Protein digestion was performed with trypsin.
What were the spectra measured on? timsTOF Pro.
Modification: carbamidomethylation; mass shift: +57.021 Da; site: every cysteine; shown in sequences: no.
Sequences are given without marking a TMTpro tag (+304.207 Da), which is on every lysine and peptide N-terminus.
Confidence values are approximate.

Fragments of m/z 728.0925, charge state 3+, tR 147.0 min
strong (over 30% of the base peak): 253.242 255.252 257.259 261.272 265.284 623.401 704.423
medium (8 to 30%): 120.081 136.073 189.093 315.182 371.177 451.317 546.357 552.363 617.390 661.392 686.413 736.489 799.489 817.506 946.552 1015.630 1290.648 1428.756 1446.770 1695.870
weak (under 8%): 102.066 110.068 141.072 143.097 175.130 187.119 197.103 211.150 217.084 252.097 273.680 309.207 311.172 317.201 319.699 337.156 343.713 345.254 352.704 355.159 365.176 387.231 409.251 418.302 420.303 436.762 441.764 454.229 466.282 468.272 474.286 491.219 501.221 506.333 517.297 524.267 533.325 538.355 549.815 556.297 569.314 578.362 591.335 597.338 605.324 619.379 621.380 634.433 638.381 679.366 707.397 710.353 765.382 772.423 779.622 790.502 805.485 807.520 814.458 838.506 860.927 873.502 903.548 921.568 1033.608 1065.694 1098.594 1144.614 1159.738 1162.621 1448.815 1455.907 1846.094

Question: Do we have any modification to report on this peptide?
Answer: Nope.

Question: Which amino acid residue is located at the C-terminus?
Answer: The residue is lysine (K).

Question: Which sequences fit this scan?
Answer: LQASLESEVNALATK
Confidence: very high, 99%

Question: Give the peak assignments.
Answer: 418.302: b1 | 451.317: y1 | 546.357: b2 | 552.363: y2 | 617.390: b3 | 623.401: y3 | 686.413: b4-H2O | 704.423: b4 | 736.489: y4 | 790.502: y5-NH3 | 799.489: b5-H2O | 807.520: y5 | 817.506: b5 | 903.548: y6-H2O | 921.568: y6 | 946.552: b6 | 1144.614: b8-H2O | 1162.621: b8 | 1428.756: b11-H2O | 1446.770: b11

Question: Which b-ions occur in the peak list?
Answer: b1, b2, b3, b4, b5, b6, b8 and b11.

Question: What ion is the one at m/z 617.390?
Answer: You are looking at b3 at m/z 617.390, which corresponds to the first 3 residues (LQA), charge 1+.

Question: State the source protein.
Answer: Ankycorbin isoform X1 (Rai14, A0A9J7J9M1), residues 790 to 804 (other genes whose proteins hold it: 1).